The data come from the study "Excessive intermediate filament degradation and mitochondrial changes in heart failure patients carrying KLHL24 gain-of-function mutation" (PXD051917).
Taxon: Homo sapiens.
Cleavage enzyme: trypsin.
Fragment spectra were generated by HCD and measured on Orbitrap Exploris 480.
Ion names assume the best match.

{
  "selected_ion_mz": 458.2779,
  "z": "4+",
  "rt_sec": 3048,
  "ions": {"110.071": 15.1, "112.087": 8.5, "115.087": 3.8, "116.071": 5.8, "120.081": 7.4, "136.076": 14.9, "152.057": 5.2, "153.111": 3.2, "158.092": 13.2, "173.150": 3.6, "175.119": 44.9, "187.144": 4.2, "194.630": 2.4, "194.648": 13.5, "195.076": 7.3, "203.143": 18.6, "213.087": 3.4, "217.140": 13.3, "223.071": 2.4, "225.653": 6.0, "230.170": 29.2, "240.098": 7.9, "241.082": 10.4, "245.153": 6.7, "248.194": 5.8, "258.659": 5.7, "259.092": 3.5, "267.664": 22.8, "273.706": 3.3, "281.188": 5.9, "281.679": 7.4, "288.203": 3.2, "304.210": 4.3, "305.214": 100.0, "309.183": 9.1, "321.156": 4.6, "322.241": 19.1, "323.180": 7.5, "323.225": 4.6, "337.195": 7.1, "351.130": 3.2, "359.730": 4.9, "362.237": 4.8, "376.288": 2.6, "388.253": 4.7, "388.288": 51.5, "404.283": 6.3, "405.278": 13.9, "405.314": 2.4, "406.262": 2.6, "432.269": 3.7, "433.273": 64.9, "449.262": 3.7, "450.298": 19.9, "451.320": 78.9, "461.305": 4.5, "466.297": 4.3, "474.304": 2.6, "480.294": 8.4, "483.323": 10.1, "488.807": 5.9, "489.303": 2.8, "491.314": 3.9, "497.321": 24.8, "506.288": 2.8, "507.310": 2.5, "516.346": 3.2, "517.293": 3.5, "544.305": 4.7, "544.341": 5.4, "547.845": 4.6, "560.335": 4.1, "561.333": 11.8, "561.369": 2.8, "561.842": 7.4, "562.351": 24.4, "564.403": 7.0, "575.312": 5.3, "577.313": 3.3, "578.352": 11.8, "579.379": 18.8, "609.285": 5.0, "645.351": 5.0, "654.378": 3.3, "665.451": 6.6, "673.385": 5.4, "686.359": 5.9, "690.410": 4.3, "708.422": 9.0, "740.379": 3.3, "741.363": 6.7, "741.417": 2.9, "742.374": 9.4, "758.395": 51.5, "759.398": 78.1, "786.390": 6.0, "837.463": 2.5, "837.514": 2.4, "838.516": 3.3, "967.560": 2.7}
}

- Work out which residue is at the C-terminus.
  Lysine, K.

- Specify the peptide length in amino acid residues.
  7 residues.

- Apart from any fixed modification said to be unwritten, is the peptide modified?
  Yes, the following: a TMTpro tag on the N-terminus, a TMTpro tag on K3 and a TMTpro tag on K7.

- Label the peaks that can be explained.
  281.68 y2-NH3²⁺
305.21 cleaved tag
405.28 a1
433.27 b1
451.32 y1
488.81 b3-NH3²⁺
497.32 b3²⁺
544.31 b2-NH3
561.33 b2
561.37 y2-H2O
561.84 b4²⁺
562.35 y2-NH3
579.38 y2
690.41 y3-H2O
708.42 y3
837.46 y4

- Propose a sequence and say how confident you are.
    [TMTpro]-QQK[TMTpro]EEQK[TMTpro], 0.99

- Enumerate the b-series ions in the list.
  b1, b2, b3 and b4.

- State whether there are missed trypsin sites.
  Number missed: 1, directly after K3.

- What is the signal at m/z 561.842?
  mz=561.842; ion=b4²⁺; description=the first 4 residues (QQKE), charge 2+

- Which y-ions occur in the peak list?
  y1, y2, y3 and y4.